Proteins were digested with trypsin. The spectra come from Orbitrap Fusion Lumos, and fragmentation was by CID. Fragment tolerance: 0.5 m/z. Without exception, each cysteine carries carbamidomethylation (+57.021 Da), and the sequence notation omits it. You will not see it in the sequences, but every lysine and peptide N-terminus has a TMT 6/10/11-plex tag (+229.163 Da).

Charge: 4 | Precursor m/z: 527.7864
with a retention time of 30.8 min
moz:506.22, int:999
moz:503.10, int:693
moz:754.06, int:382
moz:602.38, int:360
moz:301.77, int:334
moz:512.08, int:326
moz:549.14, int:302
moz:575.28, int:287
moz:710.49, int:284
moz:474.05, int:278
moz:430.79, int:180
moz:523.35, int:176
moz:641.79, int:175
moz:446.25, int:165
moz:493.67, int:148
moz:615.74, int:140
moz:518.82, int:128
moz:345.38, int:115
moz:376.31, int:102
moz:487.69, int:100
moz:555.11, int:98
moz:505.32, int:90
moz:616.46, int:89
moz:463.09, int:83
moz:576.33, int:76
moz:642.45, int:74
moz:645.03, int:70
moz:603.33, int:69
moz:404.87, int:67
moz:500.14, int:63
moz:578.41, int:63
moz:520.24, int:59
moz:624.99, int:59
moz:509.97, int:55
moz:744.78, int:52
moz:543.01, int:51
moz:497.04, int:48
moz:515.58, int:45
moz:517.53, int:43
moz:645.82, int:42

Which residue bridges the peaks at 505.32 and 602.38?
The peaks are 97.06 apart, matching proline (P) with residue mass 97.05.

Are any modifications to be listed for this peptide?
Modifications to report: none.

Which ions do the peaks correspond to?
* 301.77 = y(3)++
* 345.38 = y(4)++
* 376.31 = y(1)
* 430.79 = b(5)++
* 446.25 = b(2)
* 474.05 = b(10)+++
* 503.10 = b(11)+++
* 505.32 = y(2)
* 512.08 = y(11)+++
* 518.82 = b(7)-H2O++ or y(7)-H2O++
* 523.35 = p-H2O++++
* 555.11 = y(12)+++
* 575.28 = b(3)
* 602.38 = y(3)
* 603.33 = y(3) M+1
* 624.99 = y(9)++
* 641.79 = b(9)++
* 710.49 = b(10)++
* 754.06 = b(11)++

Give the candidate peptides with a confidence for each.
TDEERPPVEHSPEK 99%

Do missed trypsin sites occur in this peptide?
The peptide contains none.

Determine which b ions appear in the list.
b2, b3, b5, b9, b10 and b11.

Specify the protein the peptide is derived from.
Transcription elongation factor A protein-like 1 (TCEAL1, Q15170), residues 18 to 31.

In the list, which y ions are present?
y1, y2, y3, y4, y9, y11 and y12.